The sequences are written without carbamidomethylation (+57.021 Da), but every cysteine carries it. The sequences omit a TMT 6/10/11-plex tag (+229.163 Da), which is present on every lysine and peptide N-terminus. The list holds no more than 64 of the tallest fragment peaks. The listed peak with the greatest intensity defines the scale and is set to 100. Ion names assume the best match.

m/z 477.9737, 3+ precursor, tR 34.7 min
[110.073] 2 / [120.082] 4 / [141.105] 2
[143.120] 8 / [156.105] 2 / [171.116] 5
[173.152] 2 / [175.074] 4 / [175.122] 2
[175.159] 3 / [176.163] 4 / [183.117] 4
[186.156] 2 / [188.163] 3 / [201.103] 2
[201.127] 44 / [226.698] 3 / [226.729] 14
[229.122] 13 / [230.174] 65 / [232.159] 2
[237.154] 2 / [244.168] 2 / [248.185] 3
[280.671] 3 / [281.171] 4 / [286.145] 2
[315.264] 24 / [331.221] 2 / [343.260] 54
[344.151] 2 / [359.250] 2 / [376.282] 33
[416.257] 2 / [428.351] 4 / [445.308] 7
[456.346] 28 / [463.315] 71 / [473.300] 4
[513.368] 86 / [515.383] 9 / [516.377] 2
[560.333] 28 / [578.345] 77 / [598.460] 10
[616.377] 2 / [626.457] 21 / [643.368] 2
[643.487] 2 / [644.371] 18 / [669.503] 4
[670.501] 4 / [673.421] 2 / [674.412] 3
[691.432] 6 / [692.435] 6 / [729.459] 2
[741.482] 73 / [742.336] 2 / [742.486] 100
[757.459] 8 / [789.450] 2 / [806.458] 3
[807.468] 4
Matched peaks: 143.120: internal-IG-CO | 171.116: internal-IG | 201.127: internal-ID-CO | 229.122: internal-ID | 230.174: whole tag | 232.159: y2++ | 280.671: y3-H2O++ | 286.145: internal-GID | 315.264: a1 | 343.260: b1 | 344.151: internal-DID | 376.282: y1 | 428.351: a2 | 445.308: y2-H2O | 456.346: b2 | 463.315: y2 | 513.368: b3 | 560.333: y3-H2O | 578.345: y3 | 598.460: a4 | 626.457: b4 | 673.421: y4-H2O | 691.432: y4 | 741.482: b5 | 806.458: y5
Candidate sequences: {"IIGIDIDSK": "99%"}
Mods: only the fixed ones
Formula: C59[13C]8H116N12[15N]2O19
Calculated mass: 1430.8750 Da
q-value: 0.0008
Neutral mass: 1430.899 Da
Residues whose order the peaks leave open: none

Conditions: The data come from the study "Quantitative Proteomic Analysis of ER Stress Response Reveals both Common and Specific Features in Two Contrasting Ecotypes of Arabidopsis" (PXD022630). This sample is of Arabidopsis thaliana origin. Enzymatic digestion was performed using trypsin. Instrument = Q Exactive; fragmentation = HCD.